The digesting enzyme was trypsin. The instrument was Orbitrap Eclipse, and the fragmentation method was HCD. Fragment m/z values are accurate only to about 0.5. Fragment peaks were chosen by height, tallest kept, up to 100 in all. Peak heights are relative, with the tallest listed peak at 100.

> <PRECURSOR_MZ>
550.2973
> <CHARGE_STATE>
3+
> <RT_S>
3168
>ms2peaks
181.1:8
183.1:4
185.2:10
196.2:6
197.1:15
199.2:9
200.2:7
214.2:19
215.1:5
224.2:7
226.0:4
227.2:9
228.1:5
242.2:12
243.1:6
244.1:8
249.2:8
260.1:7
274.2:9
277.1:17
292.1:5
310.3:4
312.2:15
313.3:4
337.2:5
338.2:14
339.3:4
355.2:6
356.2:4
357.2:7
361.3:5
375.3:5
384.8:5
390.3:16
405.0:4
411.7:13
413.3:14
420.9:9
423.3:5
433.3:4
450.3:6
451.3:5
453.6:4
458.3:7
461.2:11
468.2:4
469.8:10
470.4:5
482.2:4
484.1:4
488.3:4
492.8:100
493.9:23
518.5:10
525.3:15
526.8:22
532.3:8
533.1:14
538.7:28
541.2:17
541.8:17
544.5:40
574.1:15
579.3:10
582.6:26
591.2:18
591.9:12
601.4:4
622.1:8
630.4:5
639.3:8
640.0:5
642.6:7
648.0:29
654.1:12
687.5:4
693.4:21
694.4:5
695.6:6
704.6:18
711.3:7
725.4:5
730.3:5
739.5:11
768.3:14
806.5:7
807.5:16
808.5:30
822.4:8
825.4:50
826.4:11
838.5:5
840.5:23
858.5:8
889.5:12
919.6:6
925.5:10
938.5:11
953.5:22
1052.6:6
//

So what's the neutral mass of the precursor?
That works out to 1647.870 Da: (m/z − 1.00728) × 3.

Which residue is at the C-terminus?
Residue: arginine (R).

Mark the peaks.
312.2 -> y2 +HR, 525.3 -> y4 +NV, 768.3 -> y6 +NE, 825.4 -> y7 +G, 938.5 -> y8 +L, 469.8 -> y8(2+), 1052.6 -> y9 +N, 526.8 -> y9(2+), 591.2 -> y10(2+) +E, 648.0 -> y11(2+) +L, 704.6 -> y12(2+) +L, 242.2 -> b2 +QL, 355.2 -> b3 +L, 711.3 -> b6 +LEN, 224.2 -> b2-H2O, 337.2 -> b3-H2O, 338.2 -> b3-NH3, 450.3 -> b4-H2O, 579.3 -> b5-H2O, 693.4 -> b6-H2O, 214.2 -> a2, 544.5 -> precursor-H2O(3+), 826.4 -> y7 M+1

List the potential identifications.
QLLLENLGNENVHR 99%

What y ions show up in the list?
y2, y4, y6, y7, y8, y9, y10, y11 and y12.

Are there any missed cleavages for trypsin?
Count: 0.

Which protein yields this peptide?
Importin subunit beta-1 (Kpnb1, P70168), residues 694 to 707.